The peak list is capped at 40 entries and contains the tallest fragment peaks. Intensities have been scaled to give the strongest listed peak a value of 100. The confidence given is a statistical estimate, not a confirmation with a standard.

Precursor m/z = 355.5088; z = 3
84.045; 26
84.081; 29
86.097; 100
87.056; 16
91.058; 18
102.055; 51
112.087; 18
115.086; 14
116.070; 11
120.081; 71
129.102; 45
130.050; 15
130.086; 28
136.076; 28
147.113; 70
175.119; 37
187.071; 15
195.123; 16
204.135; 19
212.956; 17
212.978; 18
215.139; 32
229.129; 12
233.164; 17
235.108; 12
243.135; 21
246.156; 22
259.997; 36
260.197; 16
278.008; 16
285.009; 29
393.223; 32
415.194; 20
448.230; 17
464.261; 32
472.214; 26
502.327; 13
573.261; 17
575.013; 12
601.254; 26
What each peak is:
175.119 y1
246.156 y2
393.223 y3
464.261 y4
415.194 b3
472.214 b4
601.254 b5
229.129 y2-NH3
573.261 a5
84.045 imm(E-H2O)
102.055 imm(E)
112.087 imm(R-NH3)
120.081 imm(F)
Best candidate: REEGEAFAR
Posterior probability: 99%
Mods: none
Molecular formula: C44H69N15O16
Precursor mass error: -0.1 ppm
Intensity explained: 36%
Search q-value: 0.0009
Taxon: Bos taurus
Observed mass: 1063.505 Da
Stretches of unproven order: R1-E3

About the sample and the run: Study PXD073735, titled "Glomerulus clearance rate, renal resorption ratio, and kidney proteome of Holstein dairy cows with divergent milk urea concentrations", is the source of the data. The analysed material came from Bos taurus. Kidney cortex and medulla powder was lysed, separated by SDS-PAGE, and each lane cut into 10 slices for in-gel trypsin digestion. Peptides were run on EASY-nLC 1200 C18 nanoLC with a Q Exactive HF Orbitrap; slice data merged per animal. Experimental condition: strain: German Holstein; material: kidney cortex and medulla; medium: total mixed ration, 15% crude protein. Protease: trypsin. MS instrument: Q Exactive HF.